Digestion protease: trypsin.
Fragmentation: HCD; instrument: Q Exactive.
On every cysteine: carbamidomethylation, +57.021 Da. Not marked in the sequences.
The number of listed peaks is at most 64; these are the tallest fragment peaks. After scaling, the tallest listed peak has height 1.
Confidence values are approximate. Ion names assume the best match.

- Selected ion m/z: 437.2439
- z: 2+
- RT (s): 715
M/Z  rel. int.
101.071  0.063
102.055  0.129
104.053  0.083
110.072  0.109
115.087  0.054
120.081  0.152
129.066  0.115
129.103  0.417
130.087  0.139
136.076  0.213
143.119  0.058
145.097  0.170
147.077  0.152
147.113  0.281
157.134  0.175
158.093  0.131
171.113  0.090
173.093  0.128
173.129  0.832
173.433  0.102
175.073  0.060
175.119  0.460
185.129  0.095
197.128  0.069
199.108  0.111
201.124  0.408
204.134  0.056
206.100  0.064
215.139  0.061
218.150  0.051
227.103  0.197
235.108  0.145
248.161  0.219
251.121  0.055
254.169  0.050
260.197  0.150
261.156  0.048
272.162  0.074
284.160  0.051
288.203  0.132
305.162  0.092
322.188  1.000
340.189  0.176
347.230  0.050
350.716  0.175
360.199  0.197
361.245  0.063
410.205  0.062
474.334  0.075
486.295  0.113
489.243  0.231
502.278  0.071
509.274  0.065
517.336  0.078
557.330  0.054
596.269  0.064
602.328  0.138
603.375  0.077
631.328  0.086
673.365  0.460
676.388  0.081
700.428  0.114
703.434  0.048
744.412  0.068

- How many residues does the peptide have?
  Its length is 9 residues.

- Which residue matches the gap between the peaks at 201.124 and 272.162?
  The difference is 71.038, which corresponds to alanine (A), residue mass 71.037.

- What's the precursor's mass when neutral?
  In daltons, 872.473, from (m/z − 1.00728) × 2.

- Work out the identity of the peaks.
  173.129 a2, 673.365 y7, 175.119 y1, 201.124 b2, 489.243 y5, 360.199 y4, 602.328 y6, 158.093 y1-17, 102.055 imm(E), 272.162 b3

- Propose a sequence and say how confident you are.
  SIAIEAGGR
Match confidence: secure
Also possible: nothing close